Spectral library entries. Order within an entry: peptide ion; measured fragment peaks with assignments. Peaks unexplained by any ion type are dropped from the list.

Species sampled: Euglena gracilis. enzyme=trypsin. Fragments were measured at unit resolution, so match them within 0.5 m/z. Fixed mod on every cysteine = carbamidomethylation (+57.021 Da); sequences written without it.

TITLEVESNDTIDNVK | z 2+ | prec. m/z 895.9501
mass=316.2 | y=28 | ann=b3
mass=411.2 | y=50 | ann=b4-H2O
mass=429.2 | y=30 | ann=b4
mass=475.2 | y=85 | ann=y4
mass=540.3 | y=38 | ann=b5-H2O
mass=558.3 | y=100 | ann=b5
mass=559.3 | y=46 | ann=b5 isotope
mass=639.4 | y=89 | ann=b6-H2O
mass=657.4 | y=75 | ann=b6
mass=689.4 | y=23 | ann=y6
mass=768.4 | y=33 | ann=b7-H2O
mass=788.8 | y=25 | ann=y14++
mass=804.4 | y=36 | ann=y7
mass=886.9 | y=29 | ann=precursor-H2O++
mass=1005.5 | y=81 | ann=y9
mass=1006.5 | y=47 | ann=y9 isotope
mass=1134.5 | y=62 | ann=y10
mass=1233.6 | y=63 | ann=y11
Probability: 99%